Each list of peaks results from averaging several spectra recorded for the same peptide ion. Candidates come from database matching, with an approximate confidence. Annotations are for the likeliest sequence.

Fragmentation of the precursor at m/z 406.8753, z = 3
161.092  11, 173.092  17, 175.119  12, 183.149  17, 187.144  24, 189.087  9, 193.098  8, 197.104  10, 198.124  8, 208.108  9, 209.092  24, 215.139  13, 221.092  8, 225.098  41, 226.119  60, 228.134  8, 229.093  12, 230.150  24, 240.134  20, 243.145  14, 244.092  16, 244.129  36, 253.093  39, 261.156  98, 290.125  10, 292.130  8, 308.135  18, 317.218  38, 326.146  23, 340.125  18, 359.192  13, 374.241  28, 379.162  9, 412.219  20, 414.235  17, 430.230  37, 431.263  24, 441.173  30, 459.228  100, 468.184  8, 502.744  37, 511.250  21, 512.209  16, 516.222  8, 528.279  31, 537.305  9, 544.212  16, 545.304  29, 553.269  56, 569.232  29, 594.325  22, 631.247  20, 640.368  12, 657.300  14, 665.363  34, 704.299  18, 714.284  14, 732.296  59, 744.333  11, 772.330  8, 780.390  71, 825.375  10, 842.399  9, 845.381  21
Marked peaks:
y2	261.156
y3	374.241
y4	537.305
y5	594.325
y6	665.363
y7	780.390
y8^2+	459.228
y9^2+	502.744
y10^2+	553.269
b2	215.139
b8	845.381
y2-H2O	243.145
y2-NH3	244.129
a2	187.144
int. DAG	244.092
int. AGY	292.130
int. TSH-H2O	308.135
int. TSH	326.146
int. SHD	340.125
int. TSHD	441.173
Top hit: ITSHDAGYINK
Estimated probability: 99%
Close rivals: none found
PTMs: none | Chemical formula: C53H83N15O18 | Intensity explained: 45% | Cleavages seen: 9 of 10

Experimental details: Species sampled: Escherichia coli. Peptide fragmentation: HCD.